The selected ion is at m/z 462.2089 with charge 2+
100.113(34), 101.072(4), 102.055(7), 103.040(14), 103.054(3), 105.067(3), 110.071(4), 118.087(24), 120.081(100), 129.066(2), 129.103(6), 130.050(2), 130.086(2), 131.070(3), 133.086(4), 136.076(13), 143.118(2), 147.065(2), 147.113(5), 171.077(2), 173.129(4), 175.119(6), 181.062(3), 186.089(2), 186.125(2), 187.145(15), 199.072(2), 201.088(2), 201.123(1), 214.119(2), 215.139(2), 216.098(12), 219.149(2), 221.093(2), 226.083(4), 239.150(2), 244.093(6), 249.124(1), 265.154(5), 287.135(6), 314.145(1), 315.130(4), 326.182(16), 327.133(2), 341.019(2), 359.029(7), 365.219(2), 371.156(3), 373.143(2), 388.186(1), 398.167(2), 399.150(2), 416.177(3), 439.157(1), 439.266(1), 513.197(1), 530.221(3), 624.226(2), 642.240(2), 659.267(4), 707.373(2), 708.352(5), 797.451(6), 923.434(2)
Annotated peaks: y1 +V (118.09); y2 +F (265.15); b2 +TN (216.10); b3 +A (287.14); b4 +E (416.18); b5 +N (530.22); b6 +E (659.27); b2-NH3 (199.07); b4-H2O (398.17); b4-NH3 (399.15); b5-NH3 (513.20); b6-NH3 (642.24); a4 (388.19); int(NA) (186.09); int(AE) (201.09); int(EN-H2O) (226.08); int(EN) (244.09); int(NAE) (315.13); Imm-E (102.06); Imm-F (120.08)
Top hit: TNAENEFV [99%]
Precursor mass error: +0.0 ppm | Explained intensity: 49% | Backbone bonds with an ion: 6 of 7 | Source protein: Keratin, type II cytoskeletal 1 (KRT1, P04264) | Protein positions: 278-285 | Residues the ladder does not order: T1-N2

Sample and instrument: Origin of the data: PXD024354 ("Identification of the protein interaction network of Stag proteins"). The biological source of the sample is Homo sapiens. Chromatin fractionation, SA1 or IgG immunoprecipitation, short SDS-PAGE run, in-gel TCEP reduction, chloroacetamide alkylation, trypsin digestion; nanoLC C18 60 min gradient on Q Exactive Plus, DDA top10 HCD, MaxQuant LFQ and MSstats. Conditions of this sample: strain: HCT116 RAD21-mAID-mClover OsTIR1; material: chromatin-bound protein immunoprecipitate. The proteins had been digested by trypsin. Where isotope peaks gave a fragment's charge, it was converted to its singly charged m/z.